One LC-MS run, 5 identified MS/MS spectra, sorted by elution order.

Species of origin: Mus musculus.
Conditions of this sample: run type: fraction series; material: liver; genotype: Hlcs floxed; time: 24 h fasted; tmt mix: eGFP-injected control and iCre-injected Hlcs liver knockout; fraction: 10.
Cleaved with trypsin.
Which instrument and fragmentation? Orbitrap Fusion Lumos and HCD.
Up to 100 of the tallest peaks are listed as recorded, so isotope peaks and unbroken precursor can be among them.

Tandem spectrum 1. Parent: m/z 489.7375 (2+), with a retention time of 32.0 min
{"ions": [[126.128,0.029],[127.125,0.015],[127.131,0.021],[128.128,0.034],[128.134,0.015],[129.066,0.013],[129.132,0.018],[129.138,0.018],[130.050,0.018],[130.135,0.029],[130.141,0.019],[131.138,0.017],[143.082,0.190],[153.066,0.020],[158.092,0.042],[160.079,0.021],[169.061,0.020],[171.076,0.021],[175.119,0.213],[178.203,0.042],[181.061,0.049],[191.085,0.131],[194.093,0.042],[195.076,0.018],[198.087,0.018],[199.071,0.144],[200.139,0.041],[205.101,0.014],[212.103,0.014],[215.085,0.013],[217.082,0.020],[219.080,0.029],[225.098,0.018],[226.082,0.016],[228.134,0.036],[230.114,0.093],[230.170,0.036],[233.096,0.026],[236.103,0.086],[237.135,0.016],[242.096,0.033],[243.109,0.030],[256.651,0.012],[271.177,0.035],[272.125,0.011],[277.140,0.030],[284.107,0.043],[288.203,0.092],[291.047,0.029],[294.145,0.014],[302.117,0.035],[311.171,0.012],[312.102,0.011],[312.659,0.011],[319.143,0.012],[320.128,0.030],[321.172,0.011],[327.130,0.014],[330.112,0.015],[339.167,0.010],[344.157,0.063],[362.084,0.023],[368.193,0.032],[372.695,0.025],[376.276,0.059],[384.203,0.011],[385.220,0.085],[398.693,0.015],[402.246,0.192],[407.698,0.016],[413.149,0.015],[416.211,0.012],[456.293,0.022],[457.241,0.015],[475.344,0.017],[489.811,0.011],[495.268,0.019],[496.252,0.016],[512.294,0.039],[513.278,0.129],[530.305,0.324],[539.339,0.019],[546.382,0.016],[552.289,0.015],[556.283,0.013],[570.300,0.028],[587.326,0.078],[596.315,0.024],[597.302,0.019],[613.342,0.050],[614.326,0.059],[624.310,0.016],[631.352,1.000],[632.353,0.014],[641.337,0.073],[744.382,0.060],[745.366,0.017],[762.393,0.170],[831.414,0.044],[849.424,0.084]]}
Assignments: 175.119 = y1 +R | 288.203 = y2 +L | 402.246 = y3 +N | 530.305 = y4 +Q | 631.352 = y5 +T | 762.393 = y6 +M | 849.424 = y7 +S | 217.082 = b2 +[Acetyl]-SS | 158.092 = y1-NH3 | 271.177 = y2-NH3 | 385.220 = y3-NH3 | 512.294 = y4-H2O | 513.278 = y4-NH3 | 613.342 = y5-H2O | 614.326 = y5-NH3 | 744.382 = y6-H2O | 745.366 = y6-NH3 | 372.695 = y6-H2O^2+ | 831.414 = y7-H2O | 416.211 = y7-H2O^2+ | 199.071 = b2-H2O | 330.112 = b3-H2O | 320.128 = a3 | 191.085 = internal-SM-CO | 200.139 = internal-NL-CO | 205.101 = internal-MT-CO | 212.103 = internal-TQ-H2O | 215.085 = internal-MT-H2O | 219.080 = internal-SM | 228.134 = internal-NL | 230.114 = internal-TQ | 233.096 = internal-MT | 243.109 = internal-QN | 344.157 = internal-TQN | 457.241 = internal-TQNL | 126.128 = tag reporter | 127.125 = tag reporter | 127.131 = tag reporter | 128.128 = tag reporter | 128.134 = tag reporter | 129.132 = tag reporter | 129.138 = tag reporter | 130.135 = tag reporter | 130.141 = tag reporter | 131.138 = tag reporter | 632.353 = y5 13C
Candidate: [Acetyl]-SSMTQNLR
Posterior probability: 99%
Other candidates: none found
Precursor mass error: +0.4 ppm
From protein: Acyl-coenzyme A thioesterase 13 (Acot13, Q9CQR4)
Species: Mus musculus
Order not fixed by the main ion series: none

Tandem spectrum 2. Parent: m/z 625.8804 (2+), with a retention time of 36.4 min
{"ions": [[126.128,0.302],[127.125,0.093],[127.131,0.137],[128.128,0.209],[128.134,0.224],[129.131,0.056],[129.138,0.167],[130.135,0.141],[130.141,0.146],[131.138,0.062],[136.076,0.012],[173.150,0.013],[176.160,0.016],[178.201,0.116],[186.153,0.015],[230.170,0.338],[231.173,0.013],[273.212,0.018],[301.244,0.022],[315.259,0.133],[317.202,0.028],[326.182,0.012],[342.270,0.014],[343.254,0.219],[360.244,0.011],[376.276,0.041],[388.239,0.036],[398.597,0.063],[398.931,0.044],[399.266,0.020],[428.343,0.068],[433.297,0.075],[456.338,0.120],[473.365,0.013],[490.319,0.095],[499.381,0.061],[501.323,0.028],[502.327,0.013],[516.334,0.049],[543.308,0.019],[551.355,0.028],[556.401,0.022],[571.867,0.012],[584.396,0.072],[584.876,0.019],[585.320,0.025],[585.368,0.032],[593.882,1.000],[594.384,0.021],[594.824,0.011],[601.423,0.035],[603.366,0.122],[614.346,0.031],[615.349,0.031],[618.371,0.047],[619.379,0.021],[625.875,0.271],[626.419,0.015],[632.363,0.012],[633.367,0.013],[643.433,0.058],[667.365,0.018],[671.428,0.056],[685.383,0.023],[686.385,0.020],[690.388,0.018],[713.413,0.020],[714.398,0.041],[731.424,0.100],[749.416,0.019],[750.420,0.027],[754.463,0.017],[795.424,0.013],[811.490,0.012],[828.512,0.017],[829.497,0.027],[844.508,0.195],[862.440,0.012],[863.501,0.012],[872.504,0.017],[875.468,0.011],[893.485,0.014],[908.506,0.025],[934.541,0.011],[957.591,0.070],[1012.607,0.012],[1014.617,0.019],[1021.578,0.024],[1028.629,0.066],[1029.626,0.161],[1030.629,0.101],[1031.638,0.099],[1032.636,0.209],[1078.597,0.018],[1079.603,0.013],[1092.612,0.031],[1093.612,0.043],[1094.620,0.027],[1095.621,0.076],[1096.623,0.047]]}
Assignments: 376.276 = y1 +K[TMT6plex] | 433.297 = y2 +G | 667.365 = y4 +SM[Oxidation] | 795.424 = y5 +Q | 908.506 = y6 +I | 343.254 = b1 +[TMT6plex]-I | 456.338 = b2 +I | 584.396 = b3 +Q | 671.428 = b4 +S | 516.334 = y3-CH4SO | 603.366 = y4-CH4SO | 731.424 = y5-CH4SO | 844.508 = y6-CH4SO | 754.463 = b5-CH4SO | 811.490 = b6-CH4SO | 315.259 = a1 | 428.343 = a2 | 556.401 = a3 | 643.433 = a4 | 593.882 = parent-CH4SO^2+ | 230.170 = tag ion | 126.128 = tag reporter | 127.125 = tag reporter | 127.131 = tag reporter | 128.128 = tag reporter | 128.134 = tag reporter | 129.131 = tag reporter | 129.138 = tag reporter | 130.135 = tag reporter | 130.141 = tag reporter | 131.138 = tag reporter | 231.173 = tag ion 13C | 594.384 = parent-CH4SO^2+ 13C
Candidate: [TMT6plex]-IIQSM[Oxidation]GK[TMT6plex]
Posterior probability: 99%
Other candidates: none found
Precursor mass error: -0.6 ppm
Order not fixed by the main ion series: none

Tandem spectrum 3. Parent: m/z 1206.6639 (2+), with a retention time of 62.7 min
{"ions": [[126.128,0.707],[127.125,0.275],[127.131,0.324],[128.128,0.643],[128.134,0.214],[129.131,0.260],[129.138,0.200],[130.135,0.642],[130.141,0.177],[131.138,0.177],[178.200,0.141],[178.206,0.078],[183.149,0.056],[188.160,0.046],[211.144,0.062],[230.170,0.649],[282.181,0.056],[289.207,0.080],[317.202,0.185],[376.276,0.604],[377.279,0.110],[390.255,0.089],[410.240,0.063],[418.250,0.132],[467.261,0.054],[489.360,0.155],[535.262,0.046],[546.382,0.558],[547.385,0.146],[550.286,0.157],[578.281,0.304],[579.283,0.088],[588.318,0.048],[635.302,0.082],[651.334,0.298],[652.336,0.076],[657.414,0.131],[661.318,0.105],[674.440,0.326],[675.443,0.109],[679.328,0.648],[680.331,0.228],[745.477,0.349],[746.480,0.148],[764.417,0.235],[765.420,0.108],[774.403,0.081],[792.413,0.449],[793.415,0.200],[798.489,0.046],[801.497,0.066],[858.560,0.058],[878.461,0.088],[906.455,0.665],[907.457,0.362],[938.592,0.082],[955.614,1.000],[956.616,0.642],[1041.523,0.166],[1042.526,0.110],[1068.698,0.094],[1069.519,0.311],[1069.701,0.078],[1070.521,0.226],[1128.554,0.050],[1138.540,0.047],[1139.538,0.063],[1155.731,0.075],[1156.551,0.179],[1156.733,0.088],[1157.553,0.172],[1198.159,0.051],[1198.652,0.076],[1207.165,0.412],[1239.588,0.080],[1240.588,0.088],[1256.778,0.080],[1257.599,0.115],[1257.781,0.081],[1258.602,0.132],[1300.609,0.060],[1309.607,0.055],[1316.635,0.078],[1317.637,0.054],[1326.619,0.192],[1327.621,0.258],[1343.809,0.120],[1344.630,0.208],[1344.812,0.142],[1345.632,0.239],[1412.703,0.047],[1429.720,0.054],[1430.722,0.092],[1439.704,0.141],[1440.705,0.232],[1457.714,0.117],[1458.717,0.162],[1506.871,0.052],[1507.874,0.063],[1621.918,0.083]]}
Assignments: 376.276 = y1 +K[TMT6plex] | 489.360 = y2 +I | 546.382 = y3 +G | 674.440 = y4 +Q | 745.477 = y5 +A | 858.560 = y6 +L | 955.614 = y7 +P | 1068.698 = y8 +L | 1155.731 = y9 +S | 1256.778 = y10 +T | 1343.809 = y11 +S | 1506.871 = y12 +Y | 317.202 = b1 +[TMT6plex]-S | 418.250 = b2 +T | 578.281 = b3 +C[Carbamidomethyl] | 679.328 = b4 +T | 792.413 = b5 +I | 906.455 = b6 +N | 1069.519 = b7 +Y | 1156.551 = b8 +S | 1257.599 = b9 +T | 1344.630 = b10 +S | 1457.714 = b11 +L | 657.414 = y4-NH3 | 938.592 = y7-NH3 | 661.318 = b4-H2O | 774.403 = b5-H2O | 1138.540 = b8-H2O | 1239.588 = b9-H2O | 1326.619 = b10-H2O | 1439.704 = b11-H2O | 289.207 = a1 | 390.255 = a2 | 550.286 = a3 | 651.334 = a4 | 764.417 = a5 | 878.461 = a6 | 1041.523 = a7 | 1128.554 = a8 | 1316.635 = a10 | 1429.720 = a11 | 1198.159 = parent-NH3^2+ | 183.149 = internal-LP-CO | 211.144 = internal-LP | 282.181 = internal-PLA | 410.240 = internal-PLAQ | 467.261 = internal-PLAQG | 230.170 = tag ion | 126.128 = tag reporter | 127.125 = tag reporter | 127.131 = tag reporter | 128.128 = tag reporter | 128.134 = tag reporter | 129.131 = tag reporter | 129.138 = tag reporter | 130.135 = tag reporter | 130.141 = tag reporter | 131.138 = tag reporter | 377.279 = y1 13C | 547.385 = y3 13C | 579.283 = b3 13C | 652.336 = a4 13C | 675.443 = y4 13C | 680.331 = b4 13C | 746.480 = y5 13C | 765.420 = a5 13C | 793.415 = b5 13C | 907.457 = b6 13C | 956.616 = y7 13C | 1042.526 = a7 13C | 1069.701 = y8 13C | 1070.521 = b7 13C | 1139.538 = b8-H2O 13C | 1156.733 = y9 13C | 1157.553 = b8 13C | 1198.652 = parent-NH3^2+ 13C | 1240.588 = b9-H2O 13C | 1257.781 = y10 13C | 1258.602 = b9 13C | 1317.637 = a10 13C | 1327.621 = b10-H2O 13C | 1344.812 = y11 13C | 1345.632 = b10 13C | 1430.722 = a11 13C | 1440.705 = b11-H2O 13C | 1458.717 = b11 13C | 1507.874 = y12 13C
Candidate: [TMT6plex]-STC[Carbamidomethyl]TINYSTSLPLAQGIK[TMT6plex]
Posterior probability: 99%
Other candidates: none found
Precursor mass error: -0.1 ppm
From protein: Alpha-aminoadipic semialdehyde dehydrogenase (Aldh7a1, Q9DBF1)
Species: Mus musculus
Order not fixed by the main ion series: none

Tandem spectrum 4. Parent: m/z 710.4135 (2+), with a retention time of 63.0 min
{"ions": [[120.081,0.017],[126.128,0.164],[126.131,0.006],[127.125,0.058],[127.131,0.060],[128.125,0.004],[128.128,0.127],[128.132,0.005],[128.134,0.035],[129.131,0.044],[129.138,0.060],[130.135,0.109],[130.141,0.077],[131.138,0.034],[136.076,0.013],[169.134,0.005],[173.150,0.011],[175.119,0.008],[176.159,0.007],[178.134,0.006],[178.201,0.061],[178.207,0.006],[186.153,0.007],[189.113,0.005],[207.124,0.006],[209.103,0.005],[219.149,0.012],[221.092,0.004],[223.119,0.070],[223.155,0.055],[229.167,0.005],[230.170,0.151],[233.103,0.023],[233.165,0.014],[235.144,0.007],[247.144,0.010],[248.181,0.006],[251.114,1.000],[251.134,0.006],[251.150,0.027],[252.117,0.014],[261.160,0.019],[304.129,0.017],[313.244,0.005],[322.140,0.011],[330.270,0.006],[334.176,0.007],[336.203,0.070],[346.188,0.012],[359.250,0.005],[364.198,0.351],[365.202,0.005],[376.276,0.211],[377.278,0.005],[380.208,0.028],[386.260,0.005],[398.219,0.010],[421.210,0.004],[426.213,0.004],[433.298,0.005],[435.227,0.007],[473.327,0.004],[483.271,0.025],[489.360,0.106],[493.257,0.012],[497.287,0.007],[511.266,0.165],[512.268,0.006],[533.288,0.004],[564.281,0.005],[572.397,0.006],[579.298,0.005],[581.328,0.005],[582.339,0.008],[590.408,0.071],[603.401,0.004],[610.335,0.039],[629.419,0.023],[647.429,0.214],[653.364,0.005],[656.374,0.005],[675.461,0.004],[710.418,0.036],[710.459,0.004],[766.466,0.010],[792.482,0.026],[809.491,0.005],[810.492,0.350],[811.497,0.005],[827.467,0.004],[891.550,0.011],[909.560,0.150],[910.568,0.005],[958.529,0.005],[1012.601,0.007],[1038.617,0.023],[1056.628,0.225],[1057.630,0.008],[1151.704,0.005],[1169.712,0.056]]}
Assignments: 376.276 = y1 +K[TMT6plex] | 489.360 = y2 +L | 590.408 = y3 +T | 647.429 = y4 +G | 810.492 = y5 +Y | 909.560 = y6 +V | 1056.628 = y7 +F | 1169.712 = y8 +I | 251.114 = b2 +[Acetyl]-AH | 364.198 = b3 +I | 511.266 = b4 +F | 610.335 = b5 +V | 359.250 = y1-NH3 | 572.397 = y3-H2O | 629.419 = y4-H2O | 792.482 = y5-H2O | 891.550 = y6-H2O | 1038.617 = y7-H2O | 1151.704 = y8-H2O | 233.103 = b2-H2O | 346.188 = b3-H2O | 493.257 = b4-H2O | 223.119 = a2 | 336.203 = a3 | 483.271 = a4 | 582.339 = a5 | 710.418 = parent^2+ | 219.149 = internal-FV-CO | 221.092 = internal-YG | 223.155 = internal-HI-CO | 233.165 = internal-IF-CO | 247.144 = internal-FV | 251.150 = internal-HI | 261.160 = internal-IF | 304.129 = internal-YGT-H2O | 322.140 = internal-YGT | 398.219 = internal-HIF | 421.210 = internal-VYGT | 435.227 = internal-YGTL | 497.287 = internal-HIFV | 120.081 = imm. F | 136.076 = imm. Y | 230.170 = tag ion | 126.128 = tag reporter | 126.131 = tag reporter | 127.125 = tag reporter | 127.131 = tag reporter | 128.125 = tag reporter | 128.128 = tag reporter | 128.132 = tag reporter | 128.134 = tag reporter | 129.131 = tag reporter | 129.138 = tag reporter | 130.135 = tag reporter | 130.141 = tag reporter | 131.138 = tag reporter | 252.117 = b2 13C | 365.202 = b3 13C | 377.278 = y1 13C | 512.268 = b4 13C | 811.497 = y5 13C | 910.568 = y6 13C | 1057.630 = y7 13C
Candidate: [Acetyl]-AHIFVYGTLK[TMT6plex]
Posterior probability: 99%
Other candidates: none found
Precursor mass error: -0.0 ppm
From protein: Gamma-glutamylaminecyclotransferase (Ggact, Q923B0)
Species: Mus musculus
Order not fixed by the main ion series: A1-H2

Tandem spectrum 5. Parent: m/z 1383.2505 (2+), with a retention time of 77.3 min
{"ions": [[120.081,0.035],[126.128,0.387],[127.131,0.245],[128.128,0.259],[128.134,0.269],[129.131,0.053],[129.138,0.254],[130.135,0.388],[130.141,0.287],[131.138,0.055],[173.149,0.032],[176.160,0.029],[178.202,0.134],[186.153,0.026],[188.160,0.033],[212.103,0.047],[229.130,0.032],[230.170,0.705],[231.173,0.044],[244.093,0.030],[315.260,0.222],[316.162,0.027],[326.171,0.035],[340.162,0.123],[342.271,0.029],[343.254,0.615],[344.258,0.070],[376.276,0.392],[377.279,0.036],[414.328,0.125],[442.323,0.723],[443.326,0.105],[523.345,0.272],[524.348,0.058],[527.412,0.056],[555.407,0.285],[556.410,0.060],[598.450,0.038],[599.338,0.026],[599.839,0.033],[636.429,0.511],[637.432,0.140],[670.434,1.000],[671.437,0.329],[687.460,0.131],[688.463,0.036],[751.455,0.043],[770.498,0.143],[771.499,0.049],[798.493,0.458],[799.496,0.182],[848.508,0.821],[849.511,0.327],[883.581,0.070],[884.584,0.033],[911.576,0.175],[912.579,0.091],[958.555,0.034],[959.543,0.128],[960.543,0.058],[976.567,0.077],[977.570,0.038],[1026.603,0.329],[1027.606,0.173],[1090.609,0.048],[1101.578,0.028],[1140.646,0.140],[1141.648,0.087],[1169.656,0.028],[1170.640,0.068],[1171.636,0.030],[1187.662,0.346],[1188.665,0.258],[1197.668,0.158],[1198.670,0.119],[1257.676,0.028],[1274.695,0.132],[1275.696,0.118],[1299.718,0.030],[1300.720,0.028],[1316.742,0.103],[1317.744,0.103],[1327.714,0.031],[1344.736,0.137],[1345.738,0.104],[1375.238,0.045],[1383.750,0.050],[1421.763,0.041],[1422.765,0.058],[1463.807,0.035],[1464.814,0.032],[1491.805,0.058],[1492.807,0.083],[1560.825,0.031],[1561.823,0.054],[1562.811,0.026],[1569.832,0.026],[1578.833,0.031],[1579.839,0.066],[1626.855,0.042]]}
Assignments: 376.276 = y1 +K[TMT6plex] | 523.345 = y2 +F | 636.429 = y3 +L | 751.455 = y4 +D | 848.508 = y5 +P | 976.567 = y6 +Q | 1090.609 = y7 +N | 1187.662 = y8 +P | 1274.695 = y9 +S | 1421.763 = y10 +F | 343.254 = b1 +[TMT6plex]-L | 442.323 = b2 +V | 555.407 = b3 +I | 670.434 = b4 +D | 798.493 = b5 +Q | 911.576 = b6 +I | 1026.603 = b7 +D | 1140.646 = b8 +N | 1197.668 = b9 +G | 1344.736 = b10 +F | 1491.805 = b11 +F | 1578.833 = b12 +S | 958.555 = y6-H2O | 959.543 = y6-NH3 | 1169.656 = y8-H2O | 1170.640 = y8-NH3 | 1257.676 = y9-NH3 | 1327.714 = b10-NH3 | 1560.825 = b12-H2O | 1561.823 = b12-NH3 | 315.260 = a1 | 414.328 = a2 | 527.412 = a3 | 770.498 = a5 | 883.581 = a6 | 1316.742 = a10 | 1463.807 = a11 | 212.103 = internal-PN | 244.093 = internal-DQ | 326.171 = internal-PDL | 340.162 = internal-PNQ | 120.081 = imm. F | 230.170 = tag ion | 126.128 = tag reporter | 127.131 = tag reporter | 128.128 = tag reporter | 128.134 = tag reporter | 129.131 = tag reporter | 129.138 = tag reporter | 130.135 = tag reporter | 130.141 = tag reporter | 131.138 = tag reporter | 231.173 = tag ion 13C | 344.258 = b1 13C | 377.279 = y1 13C | 443.326 = b2 13C | 524.348 = y2 13C | 556.410 = b3 13C | 637.432 = y3 13C | 671.437 = b4 13C | 771.499 = a5 13C | 799.496 = b5 13C | 849.511 = y5 13C | 884.584 = a6 13C | 912.579 = b6 13C | 960.543 = y6-NH3 13C | 977.570 = y6 13C | 1027.606 = b7 13C | 1141.648 = b8 13C | 1171.636 = y8-NH3 13C | 1188.665 = y8 13C | 1198.670 = b9 13C | 1275.696 = y9 13C | 1317.744 = a10 13C | 1345.738 = b10 13C | 1422.765 = y10 13C | 1464.814 = a11 13C | 1492.807 = b11 13C
Candidate: [TMT6plex]-LVIDQIDNGFFSPNQPDLFK[TMT6plex]
Posterior probability: 99%
Other candidates: none found
Precursor mass error: +0.8 ppm
From protein: Glycogen phosphorylase, liver form (Pygl, Q9ET01)
Species: Mus musculus
Order not fixed by the main ion series: none